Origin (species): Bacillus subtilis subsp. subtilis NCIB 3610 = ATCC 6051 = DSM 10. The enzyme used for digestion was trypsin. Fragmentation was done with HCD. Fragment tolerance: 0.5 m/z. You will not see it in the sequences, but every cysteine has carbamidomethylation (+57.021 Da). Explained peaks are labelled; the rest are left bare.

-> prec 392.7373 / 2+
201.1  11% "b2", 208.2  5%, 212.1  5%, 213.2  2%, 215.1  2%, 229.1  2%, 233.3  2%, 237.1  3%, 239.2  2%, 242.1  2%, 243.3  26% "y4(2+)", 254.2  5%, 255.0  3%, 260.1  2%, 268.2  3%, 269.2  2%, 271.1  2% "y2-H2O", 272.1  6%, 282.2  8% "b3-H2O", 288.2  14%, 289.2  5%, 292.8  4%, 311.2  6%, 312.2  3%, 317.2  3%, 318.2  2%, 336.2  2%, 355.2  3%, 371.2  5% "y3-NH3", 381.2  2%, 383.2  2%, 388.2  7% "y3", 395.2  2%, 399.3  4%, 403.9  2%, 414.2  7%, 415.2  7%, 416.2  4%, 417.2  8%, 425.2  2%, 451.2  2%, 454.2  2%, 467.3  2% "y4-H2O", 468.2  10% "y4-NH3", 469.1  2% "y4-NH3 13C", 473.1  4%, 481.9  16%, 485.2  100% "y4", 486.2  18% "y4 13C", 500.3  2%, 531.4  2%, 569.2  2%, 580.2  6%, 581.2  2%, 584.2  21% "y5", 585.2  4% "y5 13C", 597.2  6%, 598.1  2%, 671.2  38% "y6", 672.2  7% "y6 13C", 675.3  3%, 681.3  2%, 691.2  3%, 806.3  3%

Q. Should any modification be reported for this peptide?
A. No, none to report.

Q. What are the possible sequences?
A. ISVPVNR
Posterior probability: 0.99

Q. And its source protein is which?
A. tRNA uridine(34) hydroxylase (trhO, O31457), residues 232 to 238.

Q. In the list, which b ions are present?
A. b2.

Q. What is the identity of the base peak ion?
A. The ion observed at m/z 485.2 is y4. It represents the last 4 residues (PVNR), charge 1+.